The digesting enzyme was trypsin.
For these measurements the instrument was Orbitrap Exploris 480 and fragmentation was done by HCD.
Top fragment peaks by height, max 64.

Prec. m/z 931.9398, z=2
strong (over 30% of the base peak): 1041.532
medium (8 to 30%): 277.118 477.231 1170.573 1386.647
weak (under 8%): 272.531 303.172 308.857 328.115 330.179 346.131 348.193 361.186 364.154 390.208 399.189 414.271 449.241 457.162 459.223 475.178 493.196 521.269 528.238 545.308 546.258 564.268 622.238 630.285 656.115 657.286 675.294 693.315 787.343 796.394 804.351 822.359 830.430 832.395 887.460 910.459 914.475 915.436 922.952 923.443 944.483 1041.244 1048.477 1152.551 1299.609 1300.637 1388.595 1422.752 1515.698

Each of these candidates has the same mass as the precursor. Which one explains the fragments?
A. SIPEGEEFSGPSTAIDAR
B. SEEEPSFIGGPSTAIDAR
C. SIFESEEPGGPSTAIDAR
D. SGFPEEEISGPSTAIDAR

C
Looking at matched b and y ions, we get 4 for A, 6 for B, 16 for C and 4 for D.

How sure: near certain, 99%
Ions assigned: 361.186 y3, 545.308 y5, 830.430 y8, 887.460 y9, 944.483 y10, 1041.532 y11, 521.269 y11 2+, 1170.573 y12, 1299.609 y13, 1386.647 y14, 1515.698 y15, 348.193 b3, 477.231 b4, 564.268 b5, 693.315 b6, 822.359 b7, 1152.551 y12-H2O, 330.179 b3-H2O, 459.223 b4-H2O, 546.258 b5-H2O, 675.294 b6-H2O, 804.351 b7-H2O, 449.241 a4, 922.952 precursor-H2O 2+, 923.443 precursor-NH3 2+, 277.118 int FE, 364.154 int FES, 493.196 int FESE